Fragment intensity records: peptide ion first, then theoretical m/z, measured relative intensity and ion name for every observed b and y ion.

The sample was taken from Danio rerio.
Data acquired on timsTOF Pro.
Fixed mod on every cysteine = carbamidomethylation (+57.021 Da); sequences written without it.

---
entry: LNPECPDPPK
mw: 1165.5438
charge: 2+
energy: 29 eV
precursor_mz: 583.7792
data:
  244.166: 23  # y(2)
  341.218: 100  # y(3)
  456.245: 25  # y(4)
  553.298: 12  # y(5)
  713.329: 9  # y(6)
  842.371: 15  # y(7)
  939.424: 47  # y(8)
  1053.467: 48  # y(9)

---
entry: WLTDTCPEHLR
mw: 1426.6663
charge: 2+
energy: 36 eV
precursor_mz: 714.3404
data:
  288.203: 64  # y(2)
  401.218: 80  # b(3)
  516.245: 54  # b(4)
  554.305: 48  # y(4)
  617.293: 34  # b(5)
  651.357: 86  # y(5)
  811.388: 89  # y(6)
  912.436: 100  # y(7)
  1027.463: 73  # y(8)
  1128.510: 39  # y(9)

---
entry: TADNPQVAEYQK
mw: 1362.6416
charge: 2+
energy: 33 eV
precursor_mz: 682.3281
data:
  275.171: 12  # y(2)
  288.119: 53  # b(3)
  402.162: 49  # b(4)
  438.235: 39  # y(3)
  499.215: 15  # b(5)
  567.277: 45  # y(4)
  627.273: 21  # b(6)
  638.314: 62  # y(5)
  726.342: 27  # b(7)
  737.383: 71  # y(6)
  797.379: 14  # b(8)
  865.441: 47  # y(7)
  926.421: 22  # b(9)
  962.494: 100  # y(8)
  1076.537: 6  # y(9)
  1089.485: 30  # b(10)
  1191.564: 24  # y(10)
  1262.601: 19  # y(11)

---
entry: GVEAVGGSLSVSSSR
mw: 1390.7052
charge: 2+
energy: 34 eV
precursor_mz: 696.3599
data:
  286.140: 18  # b(3)
  349.183: 16  # y(3)
  357.177: 29  # b(4)
  436.215: 14  # y(4)
  456.245: 14  # b(5)
  513.267: 10  # b(6)
  535.283: 11  # y(5)
  570.288: 5  # b(7)
  622.315: 23  # y(6)
  657.320: 3  # b(8)
  735.400: 21  # y(7)
  770.404: 11  # b(9)
  822.432: 18  # y(8)
  857.436: 4  # b(10)
  879.453: 22  # y(9)
  936.474: 100  # y(10)
  1035.543: 7  # y(11)
  1106.580: 32  # y(12)
  1217.601: 11  # b(14)

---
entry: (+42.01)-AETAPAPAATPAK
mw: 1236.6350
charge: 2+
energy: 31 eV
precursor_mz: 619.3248
data:
  243.098: 76  # b(2)
  315.203: 80  # y(3)
  344.145: 99  # b(3)
  415.182: 61  # b(4)
  416.250: 65  # y(4)
  487.287: 24  # y(5)
  558.325: 7  # y(6)
  655.377: 100  # y(7)
  726.414: 12  # y(8)
  823.467: 69  # y(9)
  894.504: 37  # y(10)
  995.552: 14  # y(11)

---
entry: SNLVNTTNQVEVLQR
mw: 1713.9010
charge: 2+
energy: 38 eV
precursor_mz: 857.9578
data:
  303.178: 38  # y(2)
  315.166: 73  # b(3)
  414.235: 48  # b(4)
  416.262: 66  # y(3)
  515.330: 59  # y(4)
  528.278: 62  # b(5)
  629.325: 14  # b(6)
  644.373: 100  # y(5)
  743.441: 97  # y(6)
  844.416: 30  # b(8)
  871.500: 38  # y(7)
  972.474: 58  # b(9)
  985.543: 33  # y(8)
  1071.543: 66  # b(10)
  1086.590: 14  # y(9)
  1187.638: 22  # y(10)
  1200.585: 50  # b(11)
  1301.681: 39  # y(11)

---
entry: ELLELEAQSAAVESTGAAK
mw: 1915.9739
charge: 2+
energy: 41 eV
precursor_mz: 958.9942
data:
  218.150: 34  # y(2)
  243.134: 58  # b(2)
  289.187: 24  # y(3)
  346.208: 46  # y(4)
  356.218: 35  # b(3)
  447.256: 30  # y(5)
  485.261: 100  # b(4)
  534.288: 37  # y(6)
  598.345: 47  # b(5)
  663.331: 52  # y(7)
  727.387: 43  # b(6)
  762.399: 33  # y(8)
  798.424: 25  # b(7)
  833.436: 17  # y(9)
  904.473: 15  # y(10)
  926.483: 7  # b(8)
  991.505: 79  # y(11)
  1013.515: 31  # b(9)
  1084.552: 31  # b(10)
  1119.564: 23  # y(12)
  1190.601: 30  # y(13)
  1254.658: 7  # b(12)
  1319.644: 16  # y(14)
  1432.728: 16  # y(15)